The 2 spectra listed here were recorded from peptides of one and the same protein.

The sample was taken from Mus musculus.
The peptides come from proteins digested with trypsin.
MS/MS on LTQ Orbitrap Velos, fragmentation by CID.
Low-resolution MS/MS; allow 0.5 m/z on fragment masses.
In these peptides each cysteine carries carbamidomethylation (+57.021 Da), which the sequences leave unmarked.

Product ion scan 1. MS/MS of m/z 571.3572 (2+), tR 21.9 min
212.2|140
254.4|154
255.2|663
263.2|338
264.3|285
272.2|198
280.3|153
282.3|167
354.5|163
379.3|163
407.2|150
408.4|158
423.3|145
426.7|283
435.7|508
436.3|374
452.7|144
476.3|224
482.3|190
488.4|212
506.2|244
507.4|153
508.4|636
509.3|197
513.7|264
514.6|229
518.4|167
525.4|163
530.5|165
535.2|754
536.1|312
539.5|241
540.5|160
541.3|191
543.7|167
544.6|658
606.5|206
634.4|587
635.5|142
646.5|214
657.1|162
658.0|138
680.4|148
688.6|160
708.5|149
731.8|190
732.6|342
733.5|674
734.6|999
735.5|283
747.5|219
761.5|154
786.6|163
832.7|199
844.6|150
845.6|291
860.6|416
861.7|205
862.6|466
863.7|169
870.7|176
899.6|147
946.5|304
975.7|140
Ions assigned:
y6	734.6
y4	508.4
b5	634.4
y7	862.6
b7	860.6
b2-NH3	263.2
y7-NH3	845.6
y6 13C	735.5
b6	747.5
b7 13C	861.7
y4 13C	509.3
y7 13C	863.7
y2	282.3
b3	408.4
b2	280.3
y7-H2O	844.6
b5 13C	635.5
Peptide: IR[+10.0083]QPEILPR[+10.0083]
Est. probability: 99%

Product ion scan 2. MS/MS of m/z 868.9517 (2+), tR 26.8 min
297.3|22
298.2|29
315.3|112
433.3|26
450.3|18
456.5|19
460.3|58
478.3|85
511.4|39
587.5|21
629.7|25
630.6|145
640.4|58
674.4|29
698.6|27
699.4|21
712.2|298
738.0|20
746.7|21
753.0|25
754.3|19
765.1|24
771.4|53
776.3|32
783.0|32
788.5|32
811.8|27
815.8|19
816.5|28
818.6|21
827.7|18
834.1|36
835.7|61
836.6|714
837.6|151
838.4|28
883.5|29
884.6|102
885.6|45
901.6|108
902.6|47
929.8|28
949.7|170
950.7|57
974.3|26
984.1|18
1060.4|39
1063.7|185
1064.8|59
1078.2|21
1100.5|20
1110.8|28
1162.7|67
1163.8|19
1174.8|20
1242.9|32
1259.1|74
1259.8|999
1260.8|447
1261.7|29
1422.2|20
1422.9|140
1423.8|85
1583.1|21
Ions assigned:
y11	1259.8
y7	836.6
y11 13C	1260.8
y12^2	712.2
y9	1063.7
y8	949.7
y7 13C	837.6
y11^2	630.6
y12	1422.9
b3	315.3
b8	901.6
b8-NH3	884.6
b4	478.3
y12 13C	1423.8
y10	1162.7
y9 13C	1064.8
y5	640.4
b4-H2O	460.3
y8 13C	950.7
b7-NH3	771.4
b8 13C	902.6
b8-NH3 13C	885.6
y4	511.4
b7	788.5
y11-NH3	1242.9
b6	674.4
b3-NH3	298.2
b8-H2O	883.5
b3-H2O	297.3
y7-H2O	818.6
y10 13C	1163.8
Peptide: NAEYPVNLPVEDIQK[+8.0142]
Est. probability: 99%

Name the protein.
MORC family CW-type zinc finger protein 3 (Morc3, F7BJB9).

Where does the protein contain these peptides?
NAEYPVNLPVEDIQK (390-404), IRQPEILPR (476-484).

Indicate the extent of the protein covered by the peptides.
The sequence coverage is 24 of 942 residues, equal to 3%.